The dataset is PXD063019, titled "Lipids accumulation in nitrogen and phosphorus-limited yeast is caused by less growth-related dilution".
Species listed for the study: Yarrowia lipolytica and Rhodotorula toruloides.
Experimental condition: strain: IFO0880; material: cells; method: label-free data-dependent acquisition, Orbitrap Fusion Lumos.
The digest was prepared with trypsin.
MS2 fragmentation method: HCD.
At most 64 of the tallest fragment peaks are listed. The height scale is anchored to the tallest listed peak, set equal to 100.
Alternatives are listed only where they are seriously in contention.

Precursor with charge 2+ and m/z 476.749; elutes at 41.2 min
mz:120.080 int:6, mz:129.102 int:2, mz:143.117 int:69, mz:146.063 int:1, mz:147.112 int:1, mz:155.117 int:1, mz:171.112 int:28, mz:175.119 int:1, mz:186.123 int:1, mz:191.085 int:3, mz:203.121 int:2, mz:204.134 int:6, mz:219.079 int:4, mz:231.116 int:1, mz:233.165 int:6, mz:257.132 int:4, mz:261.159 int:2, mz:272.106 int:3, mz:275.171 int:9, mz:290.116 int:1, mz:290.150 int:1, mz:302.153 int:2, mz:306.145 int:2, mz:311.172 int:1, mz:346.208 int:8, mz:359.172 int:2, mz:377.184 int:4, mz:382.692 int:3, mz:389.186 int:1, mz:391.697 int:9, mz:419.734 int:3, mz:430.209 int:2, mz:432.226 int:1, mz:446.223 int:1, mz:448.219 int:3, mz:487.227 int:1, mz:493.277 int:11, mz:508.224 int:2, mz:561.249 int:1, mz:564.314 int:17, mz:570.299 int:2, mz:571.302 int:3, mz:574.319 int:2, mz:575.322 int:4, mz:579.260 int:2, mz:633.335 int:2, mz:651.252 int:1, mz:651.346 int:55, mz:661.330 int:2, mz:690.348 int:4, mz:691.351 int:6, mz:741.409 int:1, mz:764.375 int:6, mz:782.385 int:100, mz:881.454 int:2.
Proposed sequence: AVMSAFAAGK - 0.99
Monoisotopic mass: 951.4848 Da | Matched intensity: 86% | Cleavages seen: 9 of 9 | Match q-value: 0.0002 | Neutral mass: 951.483 Da
Peak annotations: 120.08 imm F | 129.10 y1-H2O | 143.12 a2 | 147.11 y1 | 171.11 b2 | 186.12 y2-H2O | 191.09 MS-CO internal | 203.12 VM-CO internal | 204.13 y2 | 219.08 MS internal | 231.12 VM internal | 272.11 MSA-H2O internal | 275.17 y3 | 290.12 MSA internal | 290.15 AFA internal | 302.15 b3 | 306.15 SAF internal | 346.21 y4 | 377.18 SAFA internal | 382.69 y8-H2O(2+) | 389.19 b4 | 391.70 y8(2+) | 432.23 y9-H2O(2+) | 493.28 y5 | 564.31 y6 | 633.34 y7-H2O | 651.35 y7 | 764.38 y8-H2O | 782.39 y8 | 881.45 y9